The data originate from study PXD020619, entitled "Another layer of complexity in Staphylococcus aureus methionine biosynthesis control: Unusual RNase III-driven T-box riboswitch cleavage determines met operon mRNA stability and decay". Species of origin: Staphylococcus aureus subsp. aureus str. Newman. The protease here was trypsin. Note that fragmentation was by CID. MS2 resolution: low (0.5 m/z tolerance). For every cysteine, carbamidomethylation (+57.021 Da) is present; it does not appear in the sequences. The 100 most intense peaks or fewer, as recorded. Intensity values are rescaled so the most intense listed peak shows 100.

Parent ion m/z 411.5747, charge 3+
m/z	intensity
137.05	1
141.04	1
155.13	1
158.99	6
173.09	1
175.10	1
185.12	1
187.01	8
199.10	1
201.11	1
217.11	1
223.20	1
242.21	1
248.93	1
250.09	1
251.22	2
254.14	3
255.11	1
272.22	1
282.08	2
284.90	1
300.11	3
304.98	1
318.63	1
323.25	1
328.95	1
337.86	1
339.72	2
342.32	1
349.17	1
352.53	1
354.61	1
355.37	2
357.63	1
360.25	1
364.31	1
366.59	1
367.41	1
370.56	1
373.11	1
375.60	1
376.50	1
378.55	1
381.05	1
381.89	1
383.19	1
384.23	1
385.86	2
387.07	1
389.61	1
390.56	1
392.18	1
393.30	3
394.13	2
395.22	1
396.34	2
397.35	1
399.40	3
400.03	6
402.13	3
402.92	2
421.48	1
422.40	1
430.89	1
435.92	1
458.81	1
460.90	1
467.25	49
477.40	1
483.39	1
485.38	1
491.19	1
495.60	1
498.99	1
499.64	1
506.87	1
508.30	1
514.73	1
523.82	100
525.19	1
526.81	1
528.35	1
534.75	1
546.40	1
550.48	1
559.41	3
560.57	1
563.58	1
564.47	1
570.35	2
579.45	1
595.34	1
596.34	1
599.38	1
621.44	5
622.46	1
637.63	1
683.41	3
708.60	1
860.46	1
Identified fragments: 570.35 [y5] | 683.41 [y6] | 467.25 [y8(2+)] | 523.82 [y9(2+)] | 559.41 [y10(2+)] | 187.01 [b2] | 300.11 [b3] | 282.08 [b3-H2O] | 158.99 [a2]
What it could be:
* DALLHISQISK(+8.01) (very high)
Mods: a heavy SILAC label on K11
Monoisotopic mass: 1231.7016 Da
Error: +0.6 ppm
Intensity explained: 66%
Bonds covered: 5 of 10
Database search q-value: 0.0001